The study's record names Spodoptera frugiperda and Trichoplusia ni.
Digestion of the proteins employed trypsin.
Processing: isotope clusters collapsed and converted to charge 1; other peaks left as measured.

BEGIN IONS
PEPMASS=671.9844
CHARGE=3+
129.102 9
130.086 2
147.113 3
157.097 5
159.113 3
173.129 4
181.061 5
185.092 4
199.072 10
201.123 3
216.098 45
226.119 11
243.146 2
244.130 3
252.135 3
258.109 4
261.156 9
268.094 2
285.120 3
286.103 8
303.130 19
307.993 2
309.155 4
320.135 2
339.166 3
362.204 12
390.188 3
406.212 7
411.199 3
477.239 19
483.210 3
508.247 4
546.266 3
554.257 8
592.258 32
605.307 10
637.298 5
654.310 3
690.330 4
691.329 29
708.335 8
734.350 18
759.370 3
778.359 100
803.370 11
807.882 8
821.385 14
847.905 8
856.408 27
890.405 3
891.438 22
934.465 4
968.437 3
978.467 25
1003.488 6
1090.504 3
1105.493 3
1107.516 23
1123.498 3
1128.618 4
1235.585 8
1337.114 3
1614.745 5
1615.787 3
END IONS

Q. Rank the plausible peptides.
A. SQSPPGPGAQESLSVDDTNK
Certainty: 0.99

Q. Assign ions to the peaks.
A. y1-H2O+ 129.102, y1-NH3+ 130.086, y1+ 147.113, int SP-CO 157.097, int SL-CO 173.129, int SP 185.092, b2-NH3+ 199.072, int SL 201.123, b2+ 216.098, int PGA 226.119, y2-H2O+ 243.146, y2-NH3+ 244.130, int PPG 252.135, int QE 258.109, y2+ 261.156, b3-H2O+ 285.120, b3-NH3+ 286.103, b3+ 303.130, int PGPG 309.155, int SPPG 339.166, y3+ 362.204, int PPGPG 406.212, y4+ 477.239, b6+ 554.257, y5+ 592.258, b8-H2O+ 690.330, y6+ 691.329, b8+ 708.335, y15++ 759.370, y7+ 778.359, y16++ 807.882, y17-NH3++ 847.905, y17++ 856.408, b10-NH3+ 890.405, y8+ 891.438, y9+ 978.467, y10-NH3+ 1090.504, b12-H2O+ 1105.493, y10+ 1107.516, b12+ 1123.498, y11+ 1235.585, y16+ 1614.745